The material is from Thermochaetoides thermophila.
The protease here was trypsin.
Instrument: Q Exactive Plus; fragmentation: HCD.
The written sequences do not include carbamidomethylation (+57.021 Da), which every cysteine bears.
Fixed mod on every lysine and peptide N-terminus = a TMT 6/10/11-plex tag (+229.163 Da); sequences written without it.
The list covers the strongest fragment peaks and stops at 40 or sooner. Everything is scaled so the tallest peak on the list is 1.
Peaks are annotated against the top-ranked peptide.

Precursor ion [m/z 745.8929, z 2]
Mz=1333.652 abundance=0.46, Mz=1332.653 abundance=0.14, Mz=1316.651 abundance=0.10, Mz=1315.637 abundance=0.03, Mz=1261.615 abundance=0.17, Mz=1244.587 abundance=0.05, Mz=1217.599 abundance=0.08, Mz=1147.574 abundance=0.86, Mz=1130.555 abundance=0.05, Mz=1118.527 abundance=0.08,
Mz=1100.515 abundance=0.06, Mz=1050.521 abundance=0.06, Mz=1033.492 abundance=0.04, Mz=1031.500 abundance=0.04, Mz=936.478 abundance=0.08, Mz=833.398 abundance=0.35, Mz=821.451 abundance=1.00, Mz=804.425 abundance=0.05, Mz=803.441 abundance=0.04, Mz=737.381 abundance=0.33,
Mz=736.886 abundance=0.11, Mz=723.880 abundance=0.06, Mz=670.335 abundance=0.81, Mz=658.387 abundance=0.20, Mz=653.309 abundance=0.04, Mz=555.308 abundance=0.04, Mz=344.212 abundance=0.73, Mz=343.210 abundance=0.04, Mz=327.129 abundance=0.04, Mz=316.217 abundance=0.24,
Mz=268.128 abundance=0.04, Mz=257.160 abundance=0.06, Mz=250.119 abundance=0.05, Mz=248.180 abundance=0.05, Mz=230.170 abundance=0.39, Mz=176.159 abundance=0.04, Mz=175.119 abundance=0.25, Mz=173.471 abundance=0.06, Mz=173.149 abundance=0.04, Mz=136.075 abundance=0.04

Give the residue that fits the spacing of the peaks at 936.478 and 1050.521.
They sit 114.043 apart, and that matches asparagine (N) (residue mass 114.043).

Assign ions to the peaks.
y1 175.12
y6 658.39
y7 821.45
y8 936.48
y9 1050.52
y10 1147.57
b1 344.21
b3 555.31
b4 670.34
b5 833.40
b7 1031.50
b8 1118.53
b9 1217.60
y2-NH3 257.16
y7-H2O 803.44
y7-NH3 804.43
y9-NH3 1033.49
y10-NH3 1130.56
b4-NH3 653.31
b8-H2O 1100.52
a1 316.22
precursor-H2O 2+ 736.89
precursor-NH3 2+ 737.38
internal PND 327.13
imm. Y 136.08
whole tag 230.17

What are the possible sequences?
  NPNDYPTSVVR: confident, 99%